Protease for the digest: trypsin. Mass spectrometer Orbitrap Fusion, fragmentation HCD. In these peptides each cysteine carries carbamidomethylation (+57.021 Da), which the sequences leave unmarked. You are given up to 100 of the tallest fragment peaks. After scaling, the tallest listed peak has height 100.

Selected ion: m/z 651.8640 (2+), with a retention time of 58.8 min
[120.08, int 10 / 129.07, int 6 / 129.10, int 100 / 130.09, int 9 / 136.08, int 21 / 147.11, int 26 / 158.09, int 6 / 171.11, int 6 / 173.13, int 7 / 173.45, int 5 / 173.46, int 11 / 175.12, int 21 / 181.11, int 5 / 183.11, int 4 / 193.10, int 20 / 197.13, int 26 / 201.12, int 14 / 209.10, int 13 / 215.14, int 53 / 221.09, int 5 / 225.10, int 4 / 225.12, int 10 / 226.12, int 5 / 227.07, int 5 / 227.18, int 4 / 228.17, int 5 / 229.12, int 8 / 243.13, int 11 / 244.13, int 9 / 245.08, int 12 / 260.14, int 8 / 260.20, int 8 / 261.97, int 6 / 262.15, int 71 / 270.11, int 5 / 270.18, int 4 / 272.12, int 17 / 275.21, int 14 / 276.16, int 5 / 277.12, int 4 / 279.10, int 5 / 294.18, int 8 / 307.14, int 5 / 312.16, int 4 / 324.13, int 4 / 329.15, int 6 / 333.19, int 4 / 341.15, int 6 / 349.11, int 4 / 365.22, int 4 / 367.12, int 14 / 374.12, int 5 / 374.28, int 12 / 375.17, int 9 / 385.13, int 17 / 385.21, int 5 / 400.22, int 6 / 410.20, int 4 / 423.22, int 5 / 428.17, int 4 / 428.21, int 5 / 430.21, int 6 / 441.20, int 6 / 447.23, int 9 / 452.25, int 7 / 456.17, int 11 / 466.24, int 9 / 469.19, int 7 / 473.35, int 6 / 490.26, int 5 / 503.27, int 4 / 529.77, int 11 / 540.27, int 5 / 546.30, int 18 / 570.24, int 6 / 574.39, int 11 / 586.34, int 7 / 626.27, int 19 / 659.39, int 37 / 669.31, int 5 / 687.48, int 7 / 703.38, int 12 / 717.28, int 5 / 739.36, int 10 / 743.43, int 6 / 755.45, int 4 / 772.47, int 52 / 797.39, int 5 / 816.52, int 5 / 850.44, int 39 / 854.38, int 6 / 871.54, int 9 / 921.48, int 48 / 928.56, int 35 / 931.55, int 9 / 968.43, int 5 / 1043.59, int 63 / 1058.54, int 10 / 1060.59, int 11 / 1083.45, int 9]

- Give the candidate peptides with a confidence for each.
  MKDGVILVNTGR - high

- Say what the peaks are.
  y_1 (175.12) | y_3 (333.19) | y_4 (447.23) | y_5 (546.30) | y_6 (659.39) | y_7 (772.47) | y_8 (871.54) | y_9 (928.56) | y_10 (1043.59) | y_11(2+) (586.34) | b_2 (260.14) | b_3 (375.17) | y_1-NH3 (158.09) | y_4-NH3 (430.21) | internal GVI (270.18) | internal DGV (272.12) | internal DGVI (385.21) | internal KDGV (400.22)

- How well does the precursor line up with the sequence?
  The theoretical value, m/z 651.8636, yields a relative error of +0.7 ppm.

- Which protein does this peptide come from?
  2-hydroxyacid dehydrogenase (DNF10_02680, A0A323TYM4), residues 226 to 237; the same sequence is also encoded elsewhere (other genes: 3).